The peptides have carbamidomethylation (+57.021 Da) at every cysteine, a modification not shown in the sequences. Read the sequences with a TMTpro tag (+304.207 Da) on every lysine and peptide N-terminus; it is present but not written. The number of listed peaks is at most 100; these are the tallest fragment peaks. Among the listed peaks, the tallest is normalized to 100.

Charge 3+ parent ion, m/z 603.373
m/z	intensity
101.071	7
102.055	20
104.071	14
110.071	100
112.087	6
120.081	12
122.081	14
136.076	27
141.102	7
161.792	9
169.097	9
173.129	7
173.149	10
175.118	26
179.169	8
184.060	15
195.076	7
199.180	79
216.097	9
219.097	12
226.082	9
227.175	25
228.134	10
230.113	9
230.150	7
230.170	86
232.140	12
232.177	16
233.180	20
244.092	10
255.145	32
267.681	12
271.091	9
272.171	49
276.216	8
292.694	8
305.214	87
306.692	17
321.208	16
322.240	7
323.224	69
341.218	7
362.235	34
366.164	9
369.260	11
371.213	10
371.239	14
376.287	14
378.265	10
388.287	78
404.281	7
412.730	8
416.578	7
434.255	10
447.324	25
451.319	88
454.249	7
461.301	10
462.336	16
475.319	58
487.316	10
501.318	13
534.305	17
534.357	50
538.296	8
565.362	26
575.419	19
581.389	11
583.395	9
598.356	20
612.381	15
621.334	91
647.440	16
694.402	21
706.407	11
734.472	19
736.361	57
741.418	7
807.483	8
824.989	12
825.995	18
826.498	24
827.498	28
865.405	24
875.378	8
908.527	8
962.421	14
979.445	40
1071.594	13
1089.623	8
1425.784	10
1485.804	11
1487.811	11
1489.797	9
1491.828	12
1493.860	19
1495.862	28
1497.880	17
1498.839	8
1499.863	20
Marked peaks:
* 451.319 = y1
* 565.362 = y2
* 694.402 = y3
* 807.483 = y4
* 908.527 = y5
* 1071.594 = y6
* 369.260 = b1++
* 501.318 = b3++
* 102.055 = imm E
* 136.076 = imm Y
* 305.214 = tag ion
Candidates, best first: {"KYTLENK": "90%"}
PTMs: only the fixed ones
Elemental formula: C64[13C]21H141N13[15N]6O22
Calculated monoisotopic mass: 1807.1025 Da
Intensity explained: 15%
Backbone bonds with an ion: 6 of 6
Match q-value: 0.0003
Observed mass: 1807.097 Da
Residues the ladder does not order: none

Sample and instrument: Taxon: Homo sapiens. PC3 cells treated with gemfibrozil or DMSO, heat-challenged at several temperatures, soluble proteins digested, TMT16 labelled and pooled per temperature, fractionated offline, analysed on a Q Exactive. Conditions of this sample: strain: PC3; fraction: 18. Peptides were produced with trypsin as the protease. The fragmentation method was HCD, and the measurements were made on Q Exactive.